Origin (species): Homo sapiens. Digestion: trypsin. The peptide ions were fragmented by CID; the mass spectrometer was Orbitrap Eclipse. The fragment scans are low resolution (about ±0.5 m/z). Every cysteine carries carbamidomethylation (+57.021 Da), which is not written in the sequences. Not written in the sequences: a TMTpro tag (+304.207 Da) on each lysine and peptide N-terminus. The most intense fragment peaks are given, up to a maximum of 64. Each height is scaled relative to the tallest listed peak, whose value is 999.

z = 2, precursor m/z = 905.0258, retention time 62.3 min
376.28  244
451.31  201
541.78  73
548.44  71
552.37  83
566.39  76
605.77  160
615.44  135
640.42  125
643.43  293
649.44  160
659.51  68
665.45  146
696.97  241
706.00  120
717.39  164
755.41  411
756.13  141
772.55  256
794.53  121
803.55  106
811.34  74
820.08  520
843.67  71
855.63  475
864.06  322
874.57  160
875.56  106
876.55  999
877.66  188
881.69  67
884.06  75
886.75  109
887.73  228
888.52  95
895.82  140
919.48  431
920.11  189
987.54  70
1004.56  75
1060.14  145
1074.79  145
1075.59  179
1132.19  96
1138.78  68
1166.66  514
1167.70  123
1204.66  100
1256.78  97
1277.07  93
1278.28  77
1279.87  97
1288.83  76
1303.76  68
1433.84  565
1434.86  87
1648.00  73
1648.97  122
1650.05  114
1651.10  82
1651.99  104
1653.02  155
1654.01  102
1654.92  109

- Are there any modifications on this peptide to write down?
  Nope.

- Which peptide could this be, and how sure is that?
  APGIPSGMETLK, probability 99%

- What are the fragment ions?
  376.28	b1
451.31	y1
615.44	a4
640.42	y9^2
643.43	b4
665.45	y3
717.39	y11^2
794.53	y4
987.54	a8
1166.66	y8
1167.70	y8 13C
1279.87	y9
1433.84	y11
1434.86	y11 13C

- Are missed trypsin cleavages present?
  No missed sites.

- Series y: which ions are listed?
  y1, y3, y4, y8, y9 and y11.

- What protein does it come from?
  Sulfotransferase 1A1 (SULT1A1, P50225), residues 86 to 97.

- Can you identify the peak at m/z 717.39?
  Peak m/z 717.39 -> y11^2: the last 11 residues (PGIPSGMETLK), charge 2+.